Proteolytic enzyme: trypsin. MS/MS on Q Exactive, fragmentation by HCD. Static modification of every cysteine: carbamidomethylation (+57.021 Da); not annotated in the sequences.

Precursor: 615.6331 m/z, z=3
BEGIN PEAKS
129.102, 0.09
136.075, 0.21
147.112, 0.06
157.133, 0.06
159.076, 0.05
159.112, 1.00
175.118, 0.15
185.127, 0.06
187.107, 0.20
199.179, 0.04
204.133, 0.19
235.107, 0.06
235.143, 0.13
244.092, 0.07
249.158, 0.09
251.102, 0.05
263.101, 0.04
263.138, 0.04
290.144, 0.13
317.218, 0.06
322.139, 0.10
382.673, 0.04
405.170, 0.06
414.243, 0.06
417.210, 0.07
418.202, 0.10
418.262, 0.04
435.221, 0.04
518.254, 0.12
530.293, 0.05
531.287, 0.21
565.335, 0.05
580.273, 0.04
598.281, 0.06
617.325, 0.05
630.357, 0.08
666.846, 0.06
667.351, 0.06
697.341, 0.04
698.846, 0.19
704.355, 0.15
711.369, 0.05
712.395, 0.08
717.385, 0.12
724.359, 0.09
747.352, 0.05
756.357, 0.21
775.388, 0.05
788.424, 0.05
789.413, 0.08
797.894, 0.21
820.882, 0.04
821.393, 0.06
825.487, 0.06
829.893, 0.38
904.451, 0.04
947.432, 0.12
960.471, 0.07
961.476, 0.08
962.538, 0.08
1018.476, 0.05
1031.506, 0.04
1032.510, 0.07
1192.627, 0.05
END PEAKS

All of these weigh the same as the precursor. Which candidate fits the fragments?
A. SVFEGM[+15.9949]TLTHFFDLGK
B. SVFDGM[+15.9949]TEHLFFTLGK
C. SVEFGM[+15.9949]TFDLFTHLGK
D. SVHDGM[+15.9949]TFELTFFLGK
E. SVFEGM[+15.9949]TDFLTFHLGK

B, that is, SVFDGM[+15.9949]TEHLFFTLGK. Matching the b and y ions to the spectrum gives 8 for A, 14 for B, 7 for C, 9 for D and 9 for E.

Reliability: 99%
Ions assigned:
- y3²⁺, 159.11
- y14²⁺, 829.89
- y13²⁺, 756.36
- y14-CH4SO²⁺, 797.89
- b2, 187.11
- y12²⁺, 698.85
- y2, 204.13
- y1-H2O, 129.10
- y13-CH4SO²⁺, 724.36
- y8, 962.54
- y6, 712.40
- y3, 317.22
- y12-CH4SO²⁺ iso1, 667.35
- y1, 147.11
- y12-CH4SO²⁺, 666.85
- y7, 825.49
- internal-FD-CO, 235.11
- y5, 565.34
- y10, 1192.63
- y13-H2O²⁺, 747.35
- internal-FD, 263.10
- y14-H2O²⁺, 820.88
- y4, 418.26
Another precursor seems to contribute: YVSYALLAGDASVLQDR (3+), giving y1 175.12, b2 263.14, y2 290.14, y3 418.20, y4 531.29, y5 630.36, y6 717.39, y7 788.42, y9 960.47, y10 1031.51